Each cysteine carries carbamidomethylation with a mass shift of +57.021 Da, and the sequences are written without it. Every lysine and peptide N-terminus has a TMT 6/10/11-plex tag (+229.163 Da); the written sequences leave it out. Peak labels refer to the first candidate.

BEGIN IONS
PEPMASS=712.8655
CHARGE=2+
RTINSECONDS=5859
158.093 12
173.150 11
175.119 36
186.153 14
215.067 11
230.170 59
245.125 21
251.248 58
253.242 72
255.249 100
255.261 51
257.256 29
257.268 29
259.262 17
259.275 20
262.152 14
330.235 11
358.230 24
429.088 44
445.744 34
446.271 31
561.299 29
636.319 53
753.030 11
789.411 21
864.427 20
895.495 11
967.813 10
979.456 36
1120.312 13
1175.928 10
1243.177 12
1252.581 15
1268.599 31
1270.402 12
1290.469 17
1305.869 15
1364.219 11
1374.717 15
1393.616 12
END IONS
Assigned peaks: 158.093 -> y1-NH3, 175.119 -> y1, 230.170 -> cleaved tag, 245.125 -> y2-NH3, 262.152 -> y2, 330.235 -> a1, 358.230 -> b1, 446.271 -> y4, 561.299 -> y5, 636.319 -> b3, 789.411 -> y7, 864.427 -> b5, 979.456 -> b6
Sequences that fit: {"QYDIDDAISR": "99%"}
Modified residues: only the fixed ones | Chemical formula: C58[13C]4H98N15[15N]O22 | Calculated mass: 1423.7146 Da | Error: +1.3 ppm | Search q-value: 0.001 | Neutral mass: 1423.716 Da | Order not fixed by the main ion series: Y2-D3, I4-D5, A7-I8

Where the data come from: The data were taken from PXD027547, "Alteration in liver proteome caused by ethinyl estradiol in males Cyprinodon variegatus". Species: Cyprinodon variegatus. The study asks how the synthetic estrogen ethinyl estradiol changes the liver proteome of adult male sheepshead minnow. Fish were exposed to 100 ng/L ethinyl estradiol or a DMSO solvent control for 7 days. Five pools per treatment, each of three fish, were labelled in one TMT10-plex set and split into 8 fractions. Sample details: run type: fraction series; material: liver; sex: male; TMT mix: 5 ethinyl estradiol 100 ng/L pools and 5 solvent control (DMSO) pools; time: 7 days exposure. Cleaved with trypsin. Measured on LTQ Orbitrap Elite.